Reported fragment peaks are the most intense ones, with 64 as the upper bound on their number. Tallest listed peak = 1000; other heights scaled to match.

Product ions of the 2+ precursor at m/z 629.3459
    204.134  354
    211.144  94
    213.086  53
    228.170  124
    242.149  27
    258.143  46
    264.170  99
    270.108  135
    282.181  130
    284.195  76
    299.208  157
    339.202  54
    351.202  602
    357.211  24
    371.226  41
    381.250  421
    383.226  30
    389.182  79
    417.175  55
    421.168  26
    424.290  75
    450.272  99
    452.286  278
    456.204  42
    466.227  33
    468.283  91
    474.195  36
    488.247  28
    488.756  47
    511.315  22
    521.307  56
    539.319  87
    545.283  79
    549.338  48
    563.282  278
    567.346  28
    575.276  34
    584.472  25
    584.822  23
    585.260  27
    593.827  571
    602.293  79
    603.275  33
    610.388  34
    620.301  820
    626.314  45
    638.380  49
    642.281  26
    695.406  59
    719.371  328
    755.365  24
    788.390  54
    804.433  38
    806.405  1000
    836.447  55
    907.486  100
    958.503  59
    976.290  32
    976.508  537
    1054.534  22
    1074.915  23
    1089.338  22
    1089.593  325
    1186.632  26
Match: APLK[Acetyl]SVGPDFGK, 99%
Modified residues: acetylation on K4; Molecular formula: C58H92N14O17; Calculated mass: 1256.6765 Da; Bonds covered: 10 of 11; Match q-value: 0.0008; Species: Homo sapiens; Observed mass: 1256.677 Da
Labelled peaks: 204.13 -> y2, 351.20 -> y3, 466.23 -> y4, 563.28 -> y5, 620.30 -> y6, 719.37 -> y7, 806.41 -> y8, 976.51 -> y9, 488.76 -> y9(2+), 1089.59 -> y10, 593.83 -> y11(2+), 282.18 -> b3, 452.29 -> b4, 539.32 -> b5, 638.38 -> b6, 695.41 -> b7, 907.49 -> b9, 602.29 -> y6-H2O, 603.28 -> y6-NH3, 788.39 -> y8-H2O, 958.50 -> y9-H2O, 584.82 -> y11-H2O(2+), 264.17 -> b3-H2O, 521.31 -> b5-H2O, 339.20 -> b7-H2O(2+), 424.29 -> a4, 610.39 -> a6, 211.14 -> PL internal, 213.09 -> PD internal, 258.14 -> K[Acetyl]S internal, 270.11 -> GPD internal, 284.20 -> LK[Acetyl] internal, 357.21 -> K[Acetyl]SV internal, 371.23 -> LK[Acetyl]S internal, 381.25 -> PLK[Acetyl] internal, 417.18 -> GPDF internal, 468.28 -> PLK[Acetyl]S internal, 567.35 -> PLK[Acetyl]SV internal

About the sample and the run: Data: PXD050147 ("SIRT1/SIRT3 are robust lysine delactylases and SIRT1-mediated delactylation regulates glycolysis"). In terms of species, the sample is from Homo sapiens. HepG2 cell lysates were digested in solution with trypsin. Peptides were enriched with pan anti-Kla or pan anti-Kac antibody beads in NETN buffer, eluted with 0.1% TFA, and analysed label-free on a Q Exactive HF. Recorded for this sample: strain: HepG2; material: cells; health: hepatoblastoma; genotype: wild type; extract: lysine acetylation peptide enrichment (pan anti-Kac). The digesting enzyme was trypsin. Fragmentation by HCD; spectra measured on Q Exactive HF.